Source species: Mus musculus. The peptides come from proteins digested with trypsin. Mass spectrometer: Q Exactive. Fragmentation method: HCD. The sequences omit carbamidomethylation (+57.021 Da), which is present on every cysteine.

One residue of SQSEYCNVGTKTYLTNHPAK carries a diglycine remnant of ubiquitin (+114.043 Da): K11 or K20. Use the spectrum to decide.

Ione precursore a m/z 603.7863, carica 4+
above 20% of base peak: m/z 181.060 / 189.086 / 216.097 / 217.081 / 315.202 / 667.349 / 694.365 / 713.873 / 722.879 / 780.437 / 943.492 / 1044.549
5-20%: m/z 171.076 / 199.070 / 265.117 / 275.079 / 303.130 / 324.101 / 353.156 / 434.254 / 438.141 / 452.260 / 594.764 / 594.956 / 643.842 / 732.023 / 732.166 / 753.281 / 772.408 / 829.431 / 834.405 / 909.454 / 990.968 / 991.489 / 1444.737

Site: K11. Peptide: SQSEYCNVGTK[GG]TYLTNHPAK. K11 fits y3 at 315.202, y6 at 667.349 and y7 at 780.437; the alternative, K20, fails to.

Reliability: 0.99
Labelled peaks: [(189.086, "int SE-CO"), (199.070, "b2-NH3"), (216.097, "b2"), (217.081, "int SE"), (265.117, "int TY"), (275.079, "int CN"), (303.130, "b3"), (315.202, "y3"), (324.101, "int YC"), (353.156, "int TNH"), (438.141, "int YCN"), (452.260, "y4"), (643.842, "y10++"), (667.349, "y6"), (694.365, "y11++"), (713.873, "y12-H2O++"), (722.879, "y12++"), (772.408, "y13++"), (780.437, "y7"), (829.431, "y14++"), (909.454, "y15++"), (943.492, "y8"), (990.968, "y16++"), (1044.549, "y9"), (1444.737, "y12")]